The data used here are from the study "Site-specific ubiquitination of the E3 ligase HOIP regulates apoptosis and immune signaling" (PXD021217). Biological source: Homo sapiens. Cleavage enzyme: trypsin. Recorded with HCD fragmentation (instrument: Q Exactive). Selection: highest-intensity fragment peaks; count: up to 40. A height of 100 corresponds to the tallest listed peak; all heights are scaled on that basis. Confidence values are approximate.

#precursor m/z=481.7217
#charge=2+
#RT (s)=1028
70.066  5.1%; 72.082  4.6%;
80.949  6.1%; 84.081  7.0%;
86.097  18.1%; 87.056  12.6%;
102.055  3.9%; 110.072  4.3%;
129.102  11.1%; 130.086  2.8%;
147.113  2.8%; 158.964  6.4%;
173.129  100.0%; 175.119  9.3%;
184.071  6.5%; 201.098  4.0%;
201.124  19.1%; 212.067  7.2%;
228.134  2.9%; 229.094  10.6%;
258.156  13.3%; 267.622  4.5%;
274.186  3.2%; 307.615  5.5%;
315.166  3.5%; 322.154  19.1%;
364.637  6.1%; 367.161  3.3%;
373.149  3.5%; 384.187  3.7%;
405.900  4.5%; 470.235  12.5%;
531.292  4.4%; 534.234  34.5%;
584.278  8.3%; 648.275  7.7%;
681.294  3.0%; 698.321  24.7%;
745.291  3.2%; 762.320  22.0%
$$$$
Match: SINNPDM(+15.99)R
Match confidence: near certain, 99%
Theoretical neutral mass: 961.4287 Da | Share of listed intensity explained: 78% | Bond coverage: 5 of 7 | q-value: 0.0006 | Order not fixed by the main ion series: S1-I2, P5-D6
Peak labels:
70.066	imm(P)
86.097	imm(L/I)
87.056	imm(N)
173.129	a2
175.119	y1
201.098	int. NN-CO
201.124	b2
228.134	int. IN
229.094	int. NN
258.156	y2-CH4SO
267.622	y4(2+)
315.166	b3
322.154	y2
373.149	y6-NH3(2+)
470.235	y4-CH4SO
534.234	y4
584.278	y5-CH4SO
648.275	y5
698.321	y6-CH4SO
745.291	y6-NH3
762.320	y6